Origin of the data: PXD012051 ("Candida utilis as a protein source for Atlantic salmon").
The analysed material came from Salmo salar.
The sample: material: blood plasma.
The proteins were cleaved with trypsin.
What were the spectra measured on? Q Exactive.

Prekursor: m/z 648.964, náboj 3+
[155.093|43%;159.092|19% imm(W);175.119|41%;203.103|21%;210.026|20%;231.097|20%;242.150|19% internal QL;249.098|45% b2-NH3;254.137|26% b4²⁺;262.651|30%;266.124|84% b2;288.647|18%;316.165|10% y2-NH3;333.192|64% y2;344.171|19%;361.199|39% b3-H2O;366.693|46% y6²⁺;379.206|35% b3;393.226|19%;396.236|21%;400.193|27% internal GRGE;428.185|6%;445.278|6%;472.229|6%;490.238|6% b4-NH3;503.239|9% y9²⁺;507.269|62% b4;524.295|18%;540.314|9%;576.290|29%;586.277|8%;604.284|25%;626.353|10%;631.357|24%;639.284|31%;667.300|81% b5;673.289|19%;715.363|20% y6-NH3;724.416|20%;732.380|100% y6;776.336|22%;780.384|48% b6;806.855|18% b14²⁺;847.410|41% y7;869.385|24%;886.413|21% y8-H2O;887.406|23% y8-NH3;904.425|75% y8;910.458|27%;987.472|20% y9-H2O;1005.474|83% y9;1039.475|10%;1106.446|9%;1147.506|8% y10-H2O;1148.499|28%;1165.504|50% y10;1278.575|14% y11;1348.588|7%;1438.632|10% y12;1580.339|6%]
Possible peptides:
1. HQLQC[Carbamidomethyl]LC[Carbamidomethyl]TGN[Deamidated]GRGEWK, confident
Modifications: carbamidomethylation on C5, carbamidomethylation on C7 and deamidation on N10 | Elemental formula: C80H125N27O26S2 | Calculated mass: 1943.8731 Da